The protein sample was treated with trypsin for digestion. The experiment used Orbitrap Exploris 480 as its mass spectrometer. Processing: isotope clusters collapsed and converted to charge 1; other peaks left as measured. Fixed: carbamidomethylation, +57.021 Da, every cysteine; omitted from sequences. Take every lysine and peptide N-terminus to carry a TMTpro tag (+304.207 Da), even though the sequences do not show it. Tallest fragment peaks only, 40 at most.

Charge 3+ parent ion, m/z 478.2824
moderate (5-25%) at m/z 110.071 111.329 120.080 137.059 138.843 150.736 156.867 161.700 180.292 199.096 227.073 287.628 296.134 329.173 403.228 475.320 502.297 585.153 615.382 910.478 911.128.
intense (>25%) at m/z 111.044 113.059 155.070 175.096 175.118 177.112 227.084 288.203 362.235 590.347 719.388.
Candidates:
* GIDEVLVDLR, high, 99%
PTMs: only the fixed ones; Chemical formula: C57[13C]7H110N14[15N]2O20; Calculated monoisotopic mass: 1431.8258 Da; Precursor mass error: -0.3 ppm; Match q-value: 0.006; Observed mass: 1431.825 Da; Order not fixed by the main ion series: none
Assignments:
ion	m/z
y1+	175.118
y2+	288.203
b1+	362.235
y3+	403.228
b2+	475.320
y4+	502.297
b3+	590.347
y5+	615.382
b4+	719.388